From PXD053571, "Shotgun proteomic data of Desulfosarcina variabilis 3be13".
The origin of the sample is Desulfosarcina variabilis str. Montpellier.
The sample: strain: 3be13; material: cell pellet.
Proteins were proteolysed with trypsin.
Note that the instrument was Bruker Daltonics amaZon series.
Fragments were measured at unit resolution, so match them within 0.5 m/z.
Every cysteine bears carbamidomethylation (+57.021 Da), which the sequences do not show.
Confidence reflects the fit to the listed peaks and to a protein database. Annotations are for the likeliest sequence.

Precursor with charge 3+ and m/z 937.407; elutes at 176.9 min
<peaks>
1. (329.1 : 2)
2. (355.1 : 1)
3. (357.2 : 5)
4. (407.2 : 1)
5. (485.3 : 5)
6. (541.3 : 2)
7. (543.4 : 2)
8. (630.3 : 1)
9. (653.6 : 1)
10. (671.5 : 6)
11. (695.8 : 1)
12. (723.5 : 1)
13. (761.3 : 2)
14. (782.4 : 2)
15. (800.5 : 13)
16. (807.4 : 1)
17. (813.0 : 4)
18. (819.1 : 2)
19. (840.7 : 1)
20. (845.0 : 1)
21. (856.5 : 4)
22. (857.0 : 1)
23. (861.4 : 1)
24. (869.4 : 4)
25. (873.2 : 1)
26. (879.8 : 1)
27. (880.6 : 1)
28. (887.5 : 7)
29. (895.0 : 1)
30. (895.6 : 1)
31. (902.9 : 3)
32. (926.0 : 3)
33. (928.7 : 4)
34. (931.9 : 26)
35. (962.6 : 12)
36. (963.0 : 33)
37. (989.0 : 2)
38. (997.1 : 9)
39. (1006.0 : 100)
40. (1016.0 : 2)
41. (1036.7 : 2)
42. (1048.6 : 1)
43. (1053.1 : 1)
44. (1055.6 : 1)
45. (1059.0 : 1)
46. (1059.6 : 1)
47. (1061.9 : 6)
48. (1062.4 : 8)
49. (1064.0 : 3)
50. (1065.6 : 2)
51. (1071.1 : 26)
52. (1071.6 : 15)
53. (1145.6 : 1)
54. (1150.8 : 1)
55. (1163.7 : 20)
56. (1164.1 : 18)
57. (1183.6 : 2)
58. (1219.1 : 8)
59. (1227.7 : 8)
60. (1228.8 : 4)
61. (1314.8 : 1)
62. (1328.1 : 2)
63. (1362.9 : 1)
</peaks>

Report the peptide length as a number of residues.
25 amino acid residues.

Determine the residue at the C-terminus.
Histidine (H)

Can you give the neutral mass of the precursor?
The calculation (m/z − 1.00728) × 3 returns 2809.199 Da.

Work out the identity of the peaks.
y8 928.7; y17^2+ 962.6; y18^2+ +S 1006.0; y20^2+ +WE 1163.7; y21^2+ +Q 1227.7; y21^3+ 819.1; y22^3+ +I 856.5; b4 357.2; b5 +Q 485.3; b6 +W 671.5; b7 +E 800.5; b8 +S 887.5; b24^2+ 1328.1; y18-H2O^2+ 997.1; b8-H2O 869.4; prec-H2O^3+ 931.9

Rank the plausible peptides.
1. GADIQWESPFGTMMPAYYAMHAQAH	confident

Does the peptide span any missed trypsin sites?
No.